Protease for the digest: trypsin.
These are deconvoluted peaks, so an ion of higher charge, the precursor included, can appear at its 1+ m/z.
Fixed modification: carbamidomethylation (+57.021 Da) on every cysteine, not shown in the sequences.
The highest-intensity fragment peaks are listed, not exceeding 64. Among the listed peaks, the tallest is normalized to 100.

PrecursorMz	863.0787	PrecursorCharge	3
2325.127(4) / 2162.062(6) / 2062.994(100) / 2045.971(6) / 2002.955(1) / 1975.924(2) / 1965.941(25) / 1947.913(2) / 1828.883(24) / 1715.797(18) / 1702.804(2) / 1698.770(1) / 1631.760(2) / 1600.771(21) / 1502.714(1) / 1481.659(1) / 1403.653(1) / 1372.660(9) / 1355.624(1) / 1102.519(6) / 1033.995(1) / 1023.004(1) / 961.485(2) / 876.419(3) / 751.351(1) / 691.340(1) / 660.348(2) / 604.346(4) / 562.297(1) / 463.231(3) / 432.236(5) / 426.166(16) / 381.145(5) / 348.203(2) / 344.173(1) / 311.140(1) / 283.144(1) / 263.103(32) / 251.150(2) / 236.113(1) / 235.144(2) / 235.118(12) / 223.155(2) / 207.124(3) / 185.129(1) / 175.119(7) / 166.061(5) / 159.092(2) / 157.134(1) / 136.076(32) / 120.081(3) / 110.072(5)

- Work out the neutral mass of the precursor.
  Neutral mass: 2586.214 Da; formula: (m/z − 1.00728) × 3.

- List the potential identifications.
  {"DFYVPHIDVENRPESEVEAWR": 0.99}

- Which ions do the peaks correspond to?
  110.07	immonium H
120.08	immonium F
136.08	immonium Y
159.09	immonium W
175.12	y1
207.12	int PH-CO
223.16	int HI-CO
235.12	int PH
251.15	int HI
263.10	b2
283.14	int FY-CO
311.14	int FY
344.17	y2-NH3
348.20	int PHI
426.17	b3
432.24	y3
463.23	int PHID
562.30	int PHIDV
660.35	y5
691.34	int PHIDVE
751.35	y12++
876.42	y7
1023.00	y17-H2O++
1102.52	y9
1355.62	y11-NH3
1372.66	y11
1600.77	y13
1698.77	y14-NH3
1715.80	y14
1828.88	y15
1965.94	y16
2045.97	y17-NH3
2062.99	y17
2162.06	y18
2325.13	y19

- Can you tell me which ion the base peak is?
  m/z 2062.994 is labelled y17, which refers to the last 17 residues (PHIDVENRPESEVEAWR), charge 1+.